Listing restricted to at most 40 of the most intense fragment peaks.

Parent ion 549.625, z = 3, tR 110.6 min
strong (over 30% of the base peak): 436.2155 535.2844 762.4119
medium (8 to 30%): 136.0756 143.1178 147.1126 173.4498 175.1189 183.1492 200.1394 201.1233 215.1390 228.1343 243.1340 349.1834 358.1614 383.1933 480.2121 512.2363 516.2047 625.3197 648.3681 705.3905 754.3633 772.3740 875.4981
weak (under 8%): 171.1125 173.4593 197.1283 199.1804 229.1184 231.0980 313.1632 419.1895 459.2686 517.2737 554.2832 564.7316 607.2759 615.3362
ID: LEDLATEIGGIVSSSR, 99%
Chemical formula: C69H119N19O27; Monoisotopic mass: 1645.8523 Da; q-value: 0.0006; Termini: one end was not made by the enzyme; Stretches of unproven order: L1-E2, L4-E7
Interpreted peaks: y(5) at 535.28 | y(8) at 762.41 | y(4) at 436.22 | y(7) at 705.39 | b(3) at 358.16 | a(2) at 215.14 | y(1) at 175.12 | y(3) at 349.18 | b(2) at 243.13 | int. IGG at 228.13 | y(9) at 875.50 | int. IG-CO at 143.12 | b(7) at 772.37 | b(7)-H2O at 754.36 | int. DL-CO at 201.12 | y(6) at 648.37 | b(6)-H2O at 625.32 | int. DL at 229.12 | y(4)-NH3 at 419.19 | int. IG at 171.11 | int. TE at 231.10 | y(5)-H2O at 517.27

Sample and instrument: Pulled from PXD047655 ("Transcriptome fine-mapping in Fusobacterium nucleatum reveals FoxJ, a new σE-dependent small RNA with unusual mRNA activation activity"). Organism of origin: Fusobacterium nucleatum subsp. nucleatum ATCC 23726. Recorded for this sample: strain: ATCC 23726; material: cells; genome: NZ_CP028109.1. Digestion was done with trypsin. These are HCD spectra acquired on Orbitrap Fusion.